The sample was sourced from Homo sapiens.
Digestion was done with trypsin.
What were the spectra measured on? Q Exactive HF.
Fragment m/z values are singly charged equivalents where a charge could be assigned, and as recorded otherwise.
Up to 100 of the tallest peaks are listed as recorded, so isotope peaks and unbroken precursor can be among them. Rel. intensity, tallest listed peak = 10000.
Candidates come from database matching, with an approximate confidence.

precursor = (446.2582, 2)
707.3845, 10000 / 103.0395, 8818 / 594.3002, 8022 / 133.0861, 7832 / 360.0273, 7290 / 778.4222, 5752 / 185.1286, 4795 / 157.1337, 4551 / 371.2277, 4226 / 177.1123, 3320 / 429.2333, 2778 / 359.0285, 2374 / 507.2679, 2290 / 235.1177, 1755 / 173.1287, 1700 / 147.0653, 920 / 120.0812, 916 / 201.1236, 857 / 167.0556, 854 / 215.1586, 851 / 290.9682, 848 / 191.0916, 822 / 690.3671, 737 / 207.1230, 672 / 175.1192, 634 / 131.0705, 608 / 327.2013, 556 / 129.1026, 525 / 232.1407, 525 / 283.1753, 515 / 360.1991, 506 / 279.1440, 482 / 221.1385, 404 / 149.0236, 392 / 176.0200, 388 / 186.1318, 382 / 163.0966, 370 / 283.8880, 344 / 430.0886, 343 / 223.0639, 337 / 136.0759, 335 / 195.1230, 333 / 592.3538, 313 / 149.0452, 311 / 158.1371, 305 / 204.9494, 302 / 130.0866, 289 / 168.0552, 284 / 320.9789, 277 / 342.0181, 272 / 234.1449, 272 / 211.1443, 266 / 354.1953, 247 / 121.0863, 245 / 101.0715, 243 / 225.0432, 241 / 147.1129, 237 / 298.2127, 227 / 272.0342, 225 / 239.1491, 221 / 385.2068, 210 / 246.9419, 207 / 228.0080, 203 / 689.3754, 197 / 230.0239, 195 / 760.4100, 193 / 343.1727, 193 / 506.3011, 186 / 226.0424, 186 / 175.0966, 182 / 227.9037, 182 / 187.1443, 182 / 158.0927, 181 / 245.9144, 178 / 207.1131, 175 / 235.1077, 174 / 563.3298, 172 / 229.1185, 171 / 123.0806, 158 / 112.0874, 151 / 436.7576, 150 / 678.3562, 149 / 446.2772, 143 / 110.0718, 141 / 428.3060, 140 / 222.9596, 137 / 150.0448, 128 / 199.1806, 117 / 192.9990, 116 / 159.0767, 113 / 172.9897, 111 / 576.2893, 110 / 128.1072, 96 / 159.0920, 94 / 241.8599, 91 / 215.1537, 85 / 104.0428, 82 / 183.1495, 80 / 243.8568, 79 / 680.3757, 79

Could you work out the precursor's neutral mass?
Applying (m/z − 1.00728) × 2 yields 890.502 Da.

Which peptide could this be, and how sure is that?
IALSFQGR
Estimated confidence: 0.90
Close rivals: IAIHYFK, probability 0.05
The evidence is split between these peptides.

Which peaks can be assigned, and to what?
[(175.1192, "y(1)+"), (232.1407, "y(2)+"), (360.1991, "y(3)+"), (507.2679, "y(4)+"), (594.3002, "y(5)+"), (707.3845, "y(6)+"), (354.1953, "y(6)++"), (778.4222, "y(7)+"), (185.1286, "b(2)+"), (298.2127, "b(3)+"), (158.0927, "y(1)-NH3+"), (343.1727, "y(3)-NH3+"), (576.2893, "y(5)-H2O+"), (689.3754, "y(6)-H2O+"), (760.4100, "y(7)-H2O+"), (157.1337, "a(2)+"), (173.1287, "internal LS-CO"), (201.1236, "internal LS"), (207.1131, "internal SF-CO"), (235.1077, "internal SF"), (101.0715, "immonium Q"), (112.0874, "immonium R-NH3"), (120.0812, "immonium F"), (121.0863, "immonium F iso1"), (158.1371, "a(2)+ iso1"), (186.1318, "b(2)+ iso1")]

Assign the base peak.
m/z 707.3845 is y(6)+: the last 6 residues (LSFQGR), charge 1+.